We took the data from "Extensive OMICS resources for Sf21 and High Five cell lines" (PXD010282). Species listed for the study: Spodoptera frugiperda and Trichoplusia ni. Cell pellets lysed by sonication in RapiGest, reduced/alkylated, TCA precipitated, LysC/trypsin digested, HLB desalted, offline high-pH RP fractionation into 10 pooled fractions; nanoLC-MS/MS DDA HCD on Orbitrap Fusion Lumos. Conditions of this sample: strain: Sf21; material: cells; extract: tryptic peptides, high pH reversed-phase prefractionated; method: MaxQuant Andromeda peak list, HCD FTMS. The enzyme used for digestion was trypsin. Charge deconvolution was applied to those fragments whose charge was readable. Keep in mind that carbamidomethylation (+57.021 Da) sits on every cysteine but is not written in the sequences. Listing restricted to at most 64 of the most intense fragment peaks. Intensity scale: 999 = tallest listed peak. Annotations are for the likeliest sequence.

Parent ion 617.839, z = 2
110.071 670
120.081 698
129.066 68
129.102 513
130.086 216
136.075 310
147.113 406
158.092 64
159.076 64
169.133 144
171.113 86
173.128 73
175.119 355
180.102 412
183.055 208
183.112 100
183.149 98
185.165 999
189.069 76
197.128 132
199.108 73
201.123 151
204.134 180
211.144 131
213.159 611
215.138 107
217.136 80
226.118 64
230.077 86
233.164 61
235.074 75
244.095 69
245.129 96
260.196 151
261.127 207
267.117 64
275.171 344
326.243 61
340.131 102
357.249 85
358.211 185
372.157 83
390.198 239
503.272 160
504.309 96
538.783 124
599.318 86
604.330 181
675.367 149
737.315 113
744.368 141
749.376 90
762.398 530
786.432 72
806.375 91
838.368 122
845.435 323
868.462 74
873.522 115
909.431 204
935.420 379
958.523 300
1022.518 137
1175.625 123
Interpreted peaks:
147.113  y1
204.134  y2
275.171  y3
390.198  y4
604.330  y6
675.367  y7
762.398  y8
909.431  y9
1022.518  y10
213.159  b2
326.243  b3
129.102  y1-H2O
130.086  y1-NH3
845.435  y9-CH4SO
958.523  y10-CH4SO
185.165  a2
Sequence: LVIM[Oxidation]SATLDAGK (almost certain)
Mods: oxidation on M4 | Monoisotopic mass: 1233.6639 Da | Backbone bonds with an ion: 9 of 11 | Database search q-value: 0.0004 | Order not fixed by the main ion series: L1-V2, T7-L8